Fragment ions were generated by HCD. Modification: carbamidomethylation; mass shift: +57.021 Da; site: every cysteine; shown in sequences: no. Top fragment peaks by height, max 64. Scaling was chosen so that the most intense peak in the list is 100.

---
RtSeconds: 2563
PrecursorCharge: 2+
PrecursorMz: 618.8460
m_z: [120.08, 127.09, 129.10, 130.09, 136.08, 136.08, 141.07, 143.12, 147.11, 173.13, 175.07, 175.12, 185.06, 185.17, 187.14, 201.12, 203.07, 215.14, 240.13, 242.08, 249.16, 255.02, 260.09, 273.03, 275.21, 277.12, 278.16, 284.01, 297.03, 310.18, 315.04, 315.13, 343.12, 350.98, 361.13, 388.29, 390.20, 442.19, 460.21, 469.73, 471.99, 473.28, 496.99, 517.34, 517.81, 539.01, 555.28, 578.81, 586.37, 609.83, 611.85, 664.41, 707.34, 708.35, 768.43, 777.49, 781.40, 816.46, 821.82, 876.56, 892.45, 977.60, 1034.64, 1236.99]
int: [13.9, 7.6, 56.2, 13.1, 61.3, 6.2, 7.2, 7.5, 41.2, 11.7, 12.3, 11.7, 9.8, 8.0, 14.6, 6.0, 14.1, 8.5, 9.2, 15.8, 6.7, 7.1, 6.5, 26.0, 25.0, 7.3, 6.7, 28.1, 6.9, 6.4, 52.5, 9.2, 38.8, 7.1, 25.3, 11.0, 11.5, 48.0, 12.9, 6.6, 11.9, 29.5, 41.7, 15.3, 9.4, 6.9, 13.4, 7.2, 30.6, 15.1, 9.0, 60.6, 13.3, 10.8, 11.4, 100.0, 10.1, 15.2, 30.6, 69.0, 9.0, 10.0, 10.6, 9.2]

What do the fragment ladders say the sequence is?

Precursor at m/z 618.8460 and 2+, hence neutral mass 1235.677 Da.

Start at 19.018 (water plus a proton) and follow the y series from the C-terminus:
y1 147.11: +128.09 = K
y2 275.21: +128.10 = K
y3 388.29: +113.08 = L/I
y4 517.34: +129.05 = E
y5 664.41: +147.07 = F
y6 777.49: +113.08 = L/I
y7 876.56: +99.07 = V
y8 977.60: +101.04 = T
y9 1034.64: +57.04 = G
What is left from the last y ion to MH+: 202.04 = a gap that may be D + S (this step gives no order)

b series | from N-terminus | start H+ (1.007):
b2 203.07: +202.06 = a gap that may be A + M, or D + S (this step gives no order)
b3 260.09: +57.02 = G
b4 361.13: +101.04 = T
b5 460.21: +99.08 = V

Together the steps give {202.06}GTVLFELKK, with each open stretch written as its mass. Leu and Ile weigh the same, so both are written L.

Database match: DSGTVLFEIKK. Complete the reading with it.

- DS: calculated 202.059, observed 202.06
Total: 1235.676 Da calculated, 1235.677 Da from the precursor.

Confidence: near certain
Marked peaks: 120.08 immonium F; 129.10 y1-18; 130.09 y1-17; 147.11 y1; 173.13 internal-TV-28; 175.07 a2; 185.06 b2-18; 201.12 internal-TV; 203.07 b2; 242.08 b3-18; 260.09 b3; 275.21 y2; 277.12 internal-FE; 343.12 b4-18; 361.13 b4; 388.29 y3; 390.20 internal-LFE; 442.19 b5-18; 460.21 b5; 517.34 y4; 517.81 y9^2+; 555.28 b6-18; 664.41 y5; 777.49 y6; 876.56 y7; 977.60 y8; 1034.64 y9